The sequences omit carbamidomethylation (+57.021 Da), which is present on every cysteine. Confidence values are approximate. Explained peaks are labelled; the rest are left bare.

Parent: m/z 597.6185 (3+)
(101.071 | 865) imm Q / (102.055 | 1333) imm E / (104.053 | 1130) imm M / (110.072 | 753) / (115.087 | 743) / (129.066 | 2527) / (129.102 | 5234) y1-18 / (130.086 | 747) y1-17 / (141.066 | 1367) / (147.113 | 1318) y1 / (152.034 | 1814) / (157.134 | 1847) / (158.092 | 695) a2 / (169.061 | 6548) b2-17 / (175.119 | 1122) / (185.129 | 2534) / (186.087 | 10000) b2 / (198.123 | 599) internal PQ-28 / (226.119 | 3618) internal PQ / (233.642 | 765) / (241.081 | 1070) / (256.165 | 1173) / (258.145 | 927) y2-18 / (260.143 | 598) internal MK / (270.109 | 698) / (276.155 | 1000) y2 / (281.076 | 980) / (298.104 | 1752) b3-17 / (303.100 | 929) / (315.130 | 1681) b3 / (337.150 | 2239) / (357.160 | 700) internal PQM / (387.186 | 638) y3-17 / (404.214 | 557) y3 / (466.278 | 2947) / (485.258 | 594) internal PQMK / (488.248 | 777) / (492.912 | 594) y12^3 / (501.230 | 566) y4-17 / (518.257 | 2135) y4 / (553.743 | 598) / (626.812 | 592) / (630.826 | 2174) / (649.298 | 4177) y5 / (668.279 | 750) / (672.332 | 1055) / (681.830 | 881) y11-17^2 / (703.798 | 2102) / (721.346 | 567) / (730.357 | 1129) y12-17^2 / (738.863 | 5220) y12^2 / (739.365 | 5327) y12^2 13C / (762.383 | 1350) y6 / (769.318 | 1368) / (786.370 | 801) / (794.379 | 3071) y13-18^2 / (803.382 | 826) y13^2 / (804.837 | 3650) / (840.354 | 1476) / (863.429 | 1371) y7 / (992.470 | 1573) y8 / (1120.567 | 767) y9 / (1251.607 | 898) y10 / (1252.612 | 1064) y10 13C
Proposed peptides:
* GQEPQMKETIMNQEK, very strong
Mods: none
Calculated monoisotopic mass: 1789.8339 Da
Error: -0.1 ppm
Share of listed intensity explained: 64%
Cleavages seen: 12 of 14
Protein: Transcription factor BTF3 (BTF3, P20290)
Species: Homo sapiens
Neutral mass: 1789.834 Da

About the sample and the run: Sampled organism(s): Homo sapiens. Experimental condition: strain: HEK293T; medium: DMEM with 10% fetal calf serum and 2 mM glutamine; method: Q Exactive, HCD, label-free. The peptides result from digestion with trypsin. Fragmented using HCD.